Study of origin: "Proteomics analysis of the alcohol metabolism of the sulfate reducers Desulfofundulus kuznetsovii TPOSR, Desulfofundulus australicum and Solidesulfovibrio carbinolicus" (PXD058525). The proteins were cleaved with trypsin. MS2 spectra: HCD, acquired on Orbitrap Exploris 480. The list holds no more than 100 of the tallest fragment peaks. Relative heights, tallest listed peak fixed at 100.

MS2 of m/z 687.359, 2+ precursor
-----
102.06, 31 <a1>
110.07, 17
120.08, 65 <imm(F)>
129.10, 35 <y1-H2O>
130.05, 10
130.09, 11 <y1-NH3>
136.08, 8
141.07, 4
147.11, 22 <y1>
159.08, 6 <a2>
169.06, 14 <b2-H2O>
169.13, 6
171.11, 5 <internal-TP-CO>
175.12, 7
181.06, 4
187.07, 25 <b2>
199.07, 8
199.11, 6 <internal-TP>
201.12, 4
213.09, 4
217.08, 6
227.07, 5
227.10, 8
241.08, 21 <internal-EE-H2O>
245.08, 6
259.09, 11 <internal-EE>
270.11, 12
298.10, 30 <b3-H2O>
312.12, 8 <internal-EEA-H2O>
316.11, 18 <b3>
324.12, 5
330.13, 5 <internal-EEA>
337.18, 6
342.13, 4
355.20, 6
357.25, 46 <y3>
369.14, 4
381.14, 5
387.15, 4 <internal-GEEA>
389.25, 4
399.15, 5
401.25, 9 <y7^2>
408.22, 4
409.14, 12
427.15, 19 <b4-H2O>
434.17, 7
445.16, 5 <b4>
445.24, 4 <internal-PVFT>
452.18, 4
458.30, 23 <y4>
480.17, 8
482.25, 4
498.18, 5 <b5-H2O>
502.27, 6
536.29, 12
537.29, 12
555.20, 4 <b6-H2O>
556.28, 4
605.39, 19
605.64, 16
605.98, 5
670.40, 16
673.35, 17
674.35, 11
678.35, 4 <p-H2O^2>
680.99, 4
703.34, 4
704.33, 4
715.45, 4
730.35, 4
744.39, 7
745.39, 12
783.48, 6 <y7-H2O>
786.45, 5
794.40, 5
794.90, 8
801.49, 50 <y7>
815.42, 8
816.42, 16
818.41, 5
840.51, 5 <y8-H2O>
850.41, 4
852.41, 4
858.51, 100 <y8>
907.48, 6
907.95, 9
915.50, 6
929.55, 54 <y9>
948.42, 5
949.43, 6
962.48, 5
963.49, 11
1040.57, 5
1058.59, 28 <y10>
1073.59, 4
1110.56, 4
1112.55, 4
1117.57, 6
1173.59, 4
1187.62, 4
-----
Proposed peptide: EGEEAGPVFTPIK (99%)
Calculated mass: 1372.6874 Da
Backbone bonds with an ion: 8 of 12
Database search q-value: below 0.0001
From protein: Heterodisulfide reductase subunit A (C3Y92_17695, A0A4P6HU23)
Protein positions: 341-353
Measured neutral mass: 1372.703 Da
Order taken from the database: E1-G2, P7-F9, P11-I12
Probably mixed in: EDPEKYNAFFAAHGQGFK, 3+, precursor 685.99. Ions: b2 245.08, b3 342.13, y5 536.29, y7 744.39, y8 815.42